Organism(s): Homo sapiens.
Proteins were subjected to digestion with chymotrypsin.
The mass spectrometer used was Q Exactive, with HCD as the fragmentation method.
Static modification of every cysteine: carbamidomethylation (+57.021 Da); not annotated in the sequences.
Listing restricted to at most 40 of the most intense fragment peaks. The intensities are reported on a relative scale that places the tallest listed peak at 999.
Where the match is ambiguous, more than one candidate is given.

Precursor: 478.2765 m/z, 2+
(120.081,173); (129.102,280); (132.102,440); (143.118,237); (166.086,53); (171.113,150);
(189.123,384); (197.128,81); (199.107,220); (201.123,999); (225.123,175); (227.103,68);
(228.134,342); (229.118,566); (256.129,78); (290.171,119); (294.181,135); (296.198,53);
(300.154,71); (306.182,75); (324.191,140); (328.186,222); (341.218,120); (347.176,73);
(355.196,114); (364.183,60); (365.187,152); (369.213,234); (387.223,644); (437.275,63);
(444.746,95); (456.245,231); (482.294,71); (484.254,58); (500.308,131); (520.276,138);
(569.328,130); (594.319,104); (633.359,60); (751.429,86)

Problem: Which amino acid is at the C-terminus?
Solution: Residue: leucine or isoleucine (L/I).

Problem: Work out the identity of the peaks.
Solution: y1 (132.102) | y2 (189.123) | y3 (290.171) | y4 (387.223) | y5 (500.308) | b2 (229.118) | b3 (328.186) | b4 (456.245) | b5 (569.328) | y2-H2O (171.113) | y4-H2O (369.213) | y5-H2O (482.294) | a2 (201.123) | internal PT (199.107) | internal VQ (228.134) | internal PTG (256.129) | internal IVQ (341.218)

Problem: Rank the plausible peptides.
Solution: DIVQLPTGL - 99%

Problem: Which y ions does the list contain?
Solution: y1, y2, y3, y4 and y5.

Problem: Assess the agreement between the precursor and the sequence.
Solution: We calculate m/z 478.2766, so the error is -0.2 ppm.

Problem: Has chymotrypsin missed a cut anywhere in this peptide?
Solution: No missed cleavages.

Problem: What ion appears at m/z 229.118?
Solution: The identity of the m/z 229.118 peak is b2: the first 2 residues (DI), charge 1+.